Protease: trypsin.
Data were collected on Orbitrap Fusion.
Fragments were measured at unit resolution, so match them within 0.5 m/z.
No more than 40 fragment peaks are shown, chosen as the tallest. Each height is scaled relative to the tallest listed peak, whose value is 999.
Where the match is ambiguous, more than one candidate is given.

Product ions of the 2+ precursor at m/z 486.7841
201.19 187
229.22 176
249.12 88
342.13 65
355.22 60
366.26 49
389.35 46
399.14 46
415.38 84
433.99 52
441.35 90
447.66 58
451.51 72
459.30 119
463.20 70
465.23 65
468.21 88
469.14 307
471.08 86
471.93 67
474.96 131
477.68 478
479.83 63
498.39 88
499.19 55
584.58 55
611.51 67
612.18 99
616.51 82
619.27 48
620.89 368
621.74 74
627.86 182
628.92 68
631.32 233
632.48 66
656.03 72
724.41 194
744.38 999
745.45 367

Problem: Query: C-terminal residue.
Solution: The residue is lysine (K).

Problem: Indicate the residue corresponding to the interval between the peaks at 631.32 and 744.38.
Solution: Measured gap 113.06 versus residue mass 113.08: a match to leucine or isoleucine (L/I).

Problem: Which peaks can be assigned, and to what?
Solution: 744.38: y6, 477.68: precursor-18(2+), 745.45: y6+i, 631.32: y5, 201.19: a2, 229.22: b2, 471.08: b4, 632.48: y5+i, 342.13: b3, 389.35: y3

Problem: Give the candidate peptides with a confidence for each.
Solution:
* DIIELELK, probability 95%

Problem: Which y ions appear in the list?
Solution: y3, y5 and y6.